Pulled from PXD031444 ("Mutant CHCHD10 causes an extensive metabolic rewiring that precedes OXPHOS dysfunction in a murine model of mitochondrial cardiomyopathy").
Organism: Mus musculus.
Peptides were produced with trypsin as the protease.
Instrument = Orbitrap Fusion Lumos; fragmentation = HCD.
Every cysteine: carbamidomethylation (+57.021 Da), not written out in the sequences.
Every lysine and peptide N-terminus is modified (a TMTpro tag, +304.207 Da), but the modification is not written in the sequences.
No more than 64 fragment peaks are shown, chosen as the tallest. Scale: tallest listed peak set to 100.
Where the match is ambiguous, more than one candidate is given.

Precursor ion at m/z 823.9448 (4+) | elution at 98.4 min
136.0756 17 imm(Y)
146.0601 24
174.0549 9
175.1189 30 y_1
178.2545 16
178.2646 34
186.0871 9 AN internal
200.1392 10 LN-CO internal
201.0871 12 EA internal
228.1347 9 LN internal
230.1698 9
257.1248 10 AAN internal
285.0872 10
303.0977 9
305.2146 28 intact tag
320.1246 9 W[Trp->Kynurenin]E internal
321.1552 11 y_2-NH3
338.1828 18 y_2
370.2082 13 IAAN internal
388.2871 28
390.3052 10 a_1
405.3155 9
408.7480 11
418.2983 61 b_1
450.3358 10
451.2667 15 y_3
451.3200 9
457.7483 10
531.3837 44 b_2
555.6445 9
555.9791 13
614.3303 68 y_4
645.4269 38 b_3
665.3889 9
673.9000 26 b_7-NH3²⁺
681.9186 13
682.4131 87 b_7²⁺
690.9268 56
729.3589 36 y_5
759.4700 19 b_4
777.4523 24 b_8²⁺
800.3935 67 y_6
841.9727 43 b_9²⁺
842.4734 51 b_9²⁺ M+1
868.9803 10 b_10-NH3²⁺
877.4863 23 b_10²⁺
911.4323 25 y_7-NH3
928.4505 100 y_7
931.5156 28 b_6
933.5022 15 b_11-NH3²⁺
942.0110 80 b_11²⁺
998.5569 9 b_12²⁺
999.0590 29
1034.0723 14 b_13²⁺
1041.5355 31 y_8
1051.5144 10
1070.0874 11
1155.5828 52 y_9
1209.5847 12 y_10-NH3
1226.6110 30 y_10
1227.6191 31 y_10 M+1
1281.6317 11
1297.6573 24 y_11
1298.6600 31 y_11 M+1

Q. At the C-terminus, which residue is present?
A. Arginine, R.

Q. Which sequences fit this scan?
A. LLNNGDKW[Trp->Kynurenin]EAEIAANIQADYLYR
Confidence: fairly confident

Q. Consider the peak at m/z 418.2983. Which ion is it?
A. At m/z 418.2983: b_1, corresponding to the first residue (L), charge 1+.

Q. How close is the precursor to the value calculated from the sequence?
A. Error in ppm: +3.5 (calculated m/z 823.9419).

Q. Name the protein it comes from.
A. NADH dehydrogenase [ubiquinone] iron-sulfur protein 8, mitochondrial (Ndufs8, Q8K3J1), residues 190 to 212.

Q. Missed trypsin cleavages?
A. The sequence shows 1: after K7.